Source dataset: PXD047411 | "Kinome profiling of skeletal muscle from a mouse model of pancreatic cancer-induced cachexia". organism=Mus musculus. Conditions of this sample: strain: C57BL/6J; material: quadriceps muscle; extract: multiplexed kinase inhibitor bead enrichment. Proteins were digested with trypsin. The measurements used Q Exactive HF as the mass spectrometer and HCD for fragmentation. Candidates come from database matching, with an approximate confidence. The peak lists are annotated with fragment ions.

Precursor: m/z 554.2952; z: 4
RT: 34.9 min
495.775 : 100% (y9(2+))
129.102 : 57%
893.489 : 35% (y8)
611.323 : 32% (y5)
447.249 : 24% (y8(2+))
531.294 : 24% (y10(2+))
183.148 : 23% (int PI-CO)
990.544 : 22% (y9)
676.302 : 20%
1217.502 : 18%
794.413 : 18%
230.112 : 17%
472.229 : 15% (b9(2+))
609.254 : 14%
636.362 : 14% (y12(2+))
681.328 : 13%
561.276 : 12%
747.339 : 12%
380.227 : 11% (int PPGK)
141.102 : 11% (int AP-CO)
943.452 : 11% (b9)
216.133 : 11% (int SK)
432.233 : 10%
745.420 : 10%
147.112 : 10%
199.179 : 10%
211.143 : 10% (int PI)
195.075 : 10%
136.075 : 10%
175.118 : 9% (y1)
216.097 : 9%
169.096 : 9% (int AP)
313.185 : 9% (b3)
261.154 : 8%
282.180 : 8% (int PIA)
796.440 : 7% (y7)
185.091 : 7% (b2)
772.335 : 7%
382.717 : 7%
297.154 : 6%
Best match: PSKPTVAM(ox)DPIAPPGKPQNPR
P(correct): 65%
Other contenders: PSKP(ox)TVAMDPIAPPGKPQNPR 25%